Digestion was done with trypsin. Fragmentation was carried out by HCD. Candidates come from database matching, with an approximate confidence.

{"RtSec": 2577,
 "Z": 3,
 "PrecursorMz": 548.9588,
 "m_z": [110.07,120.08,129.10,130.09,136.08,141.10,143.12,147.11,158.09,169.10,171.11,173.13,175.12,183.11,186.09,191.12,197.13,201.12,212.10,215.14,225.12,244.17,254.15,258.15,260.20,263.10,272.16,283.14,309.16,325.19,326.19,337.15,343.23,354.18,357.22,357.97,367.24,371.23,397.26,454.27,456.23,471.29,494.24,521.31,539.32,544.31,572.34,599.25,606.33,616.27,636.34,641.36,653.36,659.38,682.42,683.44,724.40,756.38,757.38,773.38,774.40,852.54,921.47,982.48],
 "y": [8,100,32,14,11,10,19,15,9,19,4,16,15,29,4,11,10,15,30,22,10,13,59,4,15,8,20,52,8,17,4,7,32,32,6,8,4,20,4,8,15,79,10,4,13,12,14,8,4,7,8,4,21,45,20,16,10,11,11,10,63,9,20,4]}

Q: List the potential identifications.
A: ISAVPANAFDSTPNLK
ID confidence: near certain

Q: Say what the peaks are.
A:
120.08 → imm. F
129.10 → y1-H2O+
130.09 → y1-NH3+
141.10 → internal PA-CO
143.12 → internal AV-CO
147.11 → y1+
158.09 → internal AN-CO
169.10 → internal PA
171.11 → internal AV
173.13 → a2+
183.11 → b2-H2O+
186.09 → internal AN
197.13 → internal VP
201.12 → b2+
212.10 → internal PN
244.17 → a3+
254.15 → b3-H2O+
258.15 → internal SAV
260.20 → y2+
263.10 → internal FD
272.16 → b3+
283.14 → internal PAN
325.19 → internal PNL
343.23 → a4+
354.18 → internal PANA
357.22 → y3-NH3+
371.23 → b4+
454.27 → y4-NH3+
471.29 → y4+
521.31 → b6-H2O+
539.32 → b6+
572.34 → y5+
616.27 → internal PANAFD
636.34 → b7-NH3+
641.36 → y6-H2O+
653.36 → b7+
659.38 → y6+
724.40 → b8+
756.38 → y7-H2O+
757.38 → y7-NH3+
774.40 → y7+
921.47 → y8+

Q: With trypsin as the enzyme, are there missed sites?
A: No missed sites.

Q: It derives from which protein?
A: Podocan (PODN, Q7Z5L7), residues 534 to 549.

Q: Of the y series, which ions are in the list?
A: y1, y2, y4, y5, y6, y7 and y8.

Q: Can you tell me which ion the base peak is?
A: The signal at m/z 120.08 corresponds to imm. F, namely the immonium ion of phenylalanine.